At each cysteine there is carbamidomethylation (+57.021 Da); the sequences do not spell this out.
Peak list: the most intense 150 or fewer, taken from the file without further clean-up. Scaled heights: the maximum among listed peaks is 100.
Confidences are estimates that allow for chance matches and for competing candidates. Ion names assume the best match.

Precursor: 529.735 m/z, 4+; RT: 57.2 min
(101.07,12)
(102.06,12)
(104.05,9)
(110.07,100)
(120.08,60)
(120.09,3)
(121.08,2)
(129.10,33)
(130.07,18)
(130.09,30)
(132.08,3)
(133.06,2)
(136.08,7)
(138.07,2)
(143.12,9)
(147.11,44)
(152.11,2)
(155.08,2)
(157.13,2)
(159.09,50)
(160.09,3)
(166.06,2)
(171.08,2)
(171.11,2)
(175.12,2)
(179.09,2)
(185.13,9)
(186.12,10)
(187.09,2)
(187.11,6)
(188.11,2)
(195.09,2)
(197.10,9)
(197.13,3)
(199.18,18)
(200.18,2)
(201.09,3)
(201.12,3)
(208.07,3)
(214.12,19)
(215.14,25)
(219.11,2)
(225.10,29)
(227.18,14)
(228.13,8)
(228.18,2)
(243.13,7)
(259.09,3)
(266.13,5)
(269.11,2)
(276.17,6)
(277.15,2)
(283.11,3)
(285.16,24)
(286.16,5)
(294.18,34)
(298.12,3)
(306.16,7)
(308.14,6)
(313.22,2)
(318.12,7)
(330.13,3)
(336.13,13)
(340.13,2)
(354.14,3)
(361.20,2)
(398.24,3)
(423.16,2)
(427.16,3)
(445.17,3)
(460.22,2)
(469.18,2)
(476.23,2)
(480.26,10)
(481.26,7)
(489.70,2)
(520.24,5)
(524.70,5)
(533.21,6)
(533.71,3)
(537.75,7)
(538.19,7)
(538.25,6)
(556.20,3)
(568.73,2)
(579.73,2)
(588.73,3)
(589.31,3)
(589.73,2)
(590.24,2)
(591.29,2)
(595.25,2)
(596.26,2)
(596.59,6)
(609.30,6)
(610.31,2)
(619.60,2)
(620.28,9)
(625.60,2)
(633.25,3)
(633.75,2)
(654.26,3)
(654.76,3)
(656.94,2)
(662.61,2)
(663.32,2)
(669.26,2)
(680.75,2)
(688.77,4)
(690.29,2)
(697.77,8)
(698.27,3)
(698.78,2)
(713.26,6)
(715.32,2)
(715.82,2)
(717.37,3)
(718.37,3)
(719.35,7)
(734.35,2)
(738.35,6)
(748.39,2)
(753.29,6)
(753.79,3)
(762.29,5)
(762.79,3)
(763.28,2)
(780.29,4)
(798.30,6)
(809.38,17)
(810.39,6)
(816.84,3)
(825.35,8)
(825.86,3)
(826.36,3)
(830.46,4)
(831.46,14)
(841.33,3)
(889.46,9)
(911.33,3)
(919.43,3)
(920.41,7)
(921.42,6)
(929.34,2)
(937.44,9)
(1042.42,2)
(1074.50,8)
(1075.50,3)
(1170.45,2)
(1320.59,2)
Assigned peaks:
m/z 101.07: imm Q
m/z 102.06: imm E
m/z 104.05: imm M
m/z 110.07: imm H
m/z 120.08: imm F
m/z 121.08: imm F isotope
m/z 129.10: y1-18
m/z 130.09: y1-17
m/z 147.11: y1
m/z 159.09: imm W
m/z 160.09: imm W isotope
m/z 197.10: int SH-28
m/z 201.09: int AE
m/z 215.14: a2
m/z 225.10: int SH
m/z 243.13: b2
m/z 259.09: int EE
m/z 266.13: int HQ
m/z 269.11: int MH
m/z 276.17: y2-18
m/z 277.15: y2-17
m/z 294.18: y2
m/z 330.13: int AEE
m/z 336.13: int ESH-18
m/z 340.13: int HSD
m/z 354.14: int ESH
m/z 427.16: int SHSD
m/z 445.17: int EEW
m/z 460.22: y7-18(2+)
m/z 480.26: y3
m/z 481.26: y3 isotope
m/z 537.75: y8(2+)
m/z 538.25: y8(2+) isotope
m/z 591.29: y4-18
m/z 609.30: y4
m/z 610.31: y4 isotope
m/z 715.32: y11-18(2+)
m/z 715.82: y11-17(2+)
m/z 738.35: y5
m/z 809.38: y6
m/z 810.39: y6 isotope
m/z 816.84: y13-17(2+)
m/z 825.35: y13(2+)
m/z 825.86: y13(2+) isotope
m/z 826.36: y13(2+) 2nd isotope
m/z 919.43: y7-18
m/z 920.41: y7-17
m/z 921.42: y7-17 isotope
m/z 937.44: y7
m/z 1042.42: b9
m/z 1074.50: y8
m/z 1075.50: y8 isotope
Candidate peptides: {"LESHSDQNMHQAEEWFK": "99%"}
Formula: C91H130N26O31S
Theoretical neutral mass: 2114.9116 Da
Intensity explained: 59%
Neutral mass: 2114.911 Da
Specificity: one end was not made by the enzyme
Order not shown by the fragments: L1-E2, S3-H4, S5-M9

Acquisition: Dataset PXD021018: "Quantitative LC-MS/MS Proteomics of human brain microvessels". The biological material was derived from Homo sapiens. Conditions of this sample: material: brain microvessels; extract: tryptic peptides (FASP). The digest was prepared with trypsin. Acquired on Q Exactive HF with HCD.